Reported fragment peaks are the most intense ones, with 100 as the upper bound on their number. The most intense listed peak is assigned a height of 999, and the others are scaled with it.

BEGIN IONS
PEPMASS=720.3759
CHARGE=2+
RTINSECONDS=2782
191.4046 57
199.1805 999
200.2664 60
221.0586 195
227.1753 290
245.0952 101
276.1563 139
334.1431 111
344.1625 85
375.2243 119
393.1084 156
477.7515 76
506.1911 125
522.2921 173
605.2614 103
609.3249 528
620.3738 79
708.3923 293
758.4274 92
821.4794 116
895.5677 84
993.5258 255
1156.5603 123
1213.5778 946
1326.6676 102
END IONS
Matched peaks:
ion	m/z
y2+	276.16
y3+	375.22
y4+	522.29
y5+	609.32
y6+	708.39
y7+	821.48
y9+	993.53
y10+	1156.56
y11+	1213.58
y12+	1326.67
b2+	227.18
a2+	199.18
int(GM[+31.9898])	221.06
int(LGM[+31.9898])	334.14
int(GM[+31.9898]GD)	393.11
Candidate sequences:
- ILGM[+31.9898]GDIVSFVEK	0.90
Modifications: dioxidation on M4; Calculated monoisotopic mass: 1438.7378 Da; Precursor mass error: -0.4 ppm; Explained intensity: 84%; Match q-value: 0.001; Source protein: Signal recognition particle protein (ffh, Q8KD87); Residues: 293-305; Organism: Chlorobaculum tepidum; Measured neutral mass: 1438.737 Da

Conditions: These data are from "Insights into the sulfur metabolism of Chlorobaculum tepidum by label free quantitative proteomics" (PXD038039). Species sampled: Chlorobaculum tepidum TLS. Sample conditions: material: extracellular sulfur globules; time: 40 hours post incubation. Digested with trypsin. MS2 fragmentation method: HCD.